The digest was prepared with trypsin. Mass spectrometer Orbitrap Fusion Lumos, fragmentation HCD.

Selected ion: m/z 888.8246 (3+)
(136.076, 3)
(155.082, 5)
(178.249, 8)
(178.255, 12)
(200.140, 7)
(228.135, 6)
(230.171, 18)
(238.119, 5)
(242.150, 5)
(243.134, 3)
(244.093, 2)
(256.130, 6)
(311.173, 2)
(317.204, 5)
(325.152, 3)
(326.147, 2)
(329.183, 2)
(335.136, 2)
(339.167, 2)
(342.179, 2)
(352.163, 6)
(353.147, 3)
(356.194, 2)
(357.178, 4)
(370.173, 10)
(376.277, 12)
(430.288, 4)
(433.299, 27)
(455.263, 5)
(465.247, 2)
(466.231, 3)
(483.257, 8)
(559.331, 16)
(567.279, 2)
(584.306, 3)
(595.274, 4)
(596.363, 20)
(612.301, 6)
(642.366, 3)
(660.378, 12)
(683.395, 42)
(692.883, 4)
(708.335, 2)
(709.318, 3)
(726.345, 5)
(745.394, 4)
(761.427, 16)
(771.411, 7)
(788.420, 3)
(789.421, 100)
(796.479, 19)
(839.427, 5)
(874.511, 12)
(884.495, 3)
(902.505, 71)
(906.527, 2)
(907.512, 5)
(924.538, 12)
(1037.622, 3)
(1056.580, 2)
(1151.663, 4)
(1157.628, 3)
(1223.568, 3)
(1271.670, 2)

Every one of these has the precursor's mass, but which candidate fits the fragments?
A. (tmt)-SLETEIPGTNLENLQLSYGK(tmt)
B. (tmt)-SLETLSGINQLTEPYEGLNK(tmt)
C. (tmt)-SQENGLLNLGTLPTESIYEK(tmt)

A
b and y ion matches: 17 for A, 5 for B and 2 for C.

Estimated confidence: 99%
Annotation:
- 136.076: Imm-Y
- 155.082: int(PG)
- 200.140: int(NL-CO)
- 228.135: int(NL)
- 230.171: intact tag
- 238.119: int(PGT-H2O)
- 242.150: int(LQ)
- 243.134: int(LE)
- 244.093: int(EN)
- 256.130: int(PGT)
- 311.173: int(TNL-H2O)
- 317.204: b1+
- 329.183: int(TNL)
- 339.167: int(NLE-H2O)
- 356.194: int(NLQ)
- 357.178: int(NLE)
- 370.173: int(PGTN)
- 376.277: y1+
- 430.288: b2+
- 433.299: y2+
- 483.257: int(PGTNL)
- 559.331: b3+
- 596.363: y3+
- 612.301: int(PGTNLE)
- 642.366: b4-H2O+
- 660.378: b4+
- 683.395: y4+
- 761.427: a5+
- 771.411: b5-H2O+
- 789.421: b5+
- 796.479: y5+
- 874.511: a6+
- 884.495: b6-H2O+
- 902.505: b6+
- 906.527: y6-H2O+
- 907.512: y6-NH3+
- 924.538: y6+
- 1037.622: y7+
- 1056.580: b8+
- 1151.663: y8+
- 1157.628: b9+
- 1271.670: b10+